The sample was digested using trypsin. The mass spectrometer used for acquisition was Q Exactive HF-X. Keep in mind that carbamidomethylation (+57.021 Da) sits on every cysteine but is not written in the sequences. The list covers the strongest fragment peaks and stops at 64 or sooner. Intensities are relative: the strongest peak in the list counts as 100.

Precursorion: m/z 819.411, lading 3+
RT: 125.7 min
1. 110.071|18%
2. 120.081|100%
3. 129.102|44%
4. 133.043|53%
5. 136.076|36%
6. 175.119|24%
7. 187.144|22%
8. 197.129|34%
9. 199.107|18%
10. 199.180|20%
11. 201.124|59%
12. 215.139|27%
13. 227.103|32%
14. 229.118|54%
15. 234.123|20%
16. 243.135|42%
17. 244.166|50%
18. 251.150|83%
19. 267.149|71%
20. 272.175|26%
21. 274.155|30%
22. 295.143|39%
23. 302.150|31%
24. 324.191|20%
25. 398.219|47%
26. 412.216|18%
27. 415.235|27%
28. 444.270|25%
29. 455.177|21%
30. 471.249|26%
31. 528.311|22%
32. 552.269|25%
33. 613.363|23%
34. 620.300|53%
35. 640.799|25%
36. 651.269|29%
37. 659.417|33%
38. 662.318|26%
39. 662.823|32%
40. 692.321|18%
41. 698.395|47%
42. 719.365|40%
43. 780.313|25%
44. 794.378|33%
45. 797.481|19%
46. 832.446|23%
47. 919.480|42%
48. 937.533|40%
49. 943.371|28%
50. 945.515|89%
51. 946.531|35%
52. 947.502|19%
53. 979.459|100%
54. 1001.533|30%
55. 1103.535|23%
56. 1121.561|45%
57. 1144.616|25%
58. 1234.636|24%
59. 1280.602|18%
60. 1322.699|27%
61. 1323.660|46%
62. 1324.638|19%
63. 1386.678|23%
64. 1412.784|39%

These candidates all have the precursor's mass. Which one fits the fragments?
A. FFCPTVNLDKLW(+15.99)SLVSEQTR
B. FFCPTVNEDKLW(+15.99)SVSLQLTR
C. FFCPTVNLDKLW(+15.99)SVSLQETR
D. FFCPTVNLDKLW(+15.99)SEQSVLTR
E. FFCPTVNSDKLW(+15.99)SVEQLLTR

A, namely FFCPTVNLDKLW(+15.99)SLVSEQTR. b and y ions matched: 11 for A, 4 for B, 9 for C, 9 for D and 4 for E.

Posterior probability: 0.90
Interpreted peaks: F immonium 120.081 | b8+ 979.459 | a2+ 267.149 | y5+ 620.300 | C(cam) immonium 133.043 | y9+ 1121.561 | y8+ 919.480 | y6+ 719.365 | b2+ 295.143 | y17++ 1001.533 | y9-H2O++ 552.269 | y1+ 175.119 | y10+ 1234.636 | y9-H2O+ 1103.535 | y7+ 832.446 | b3+ 455.177 | int PTVN 412.216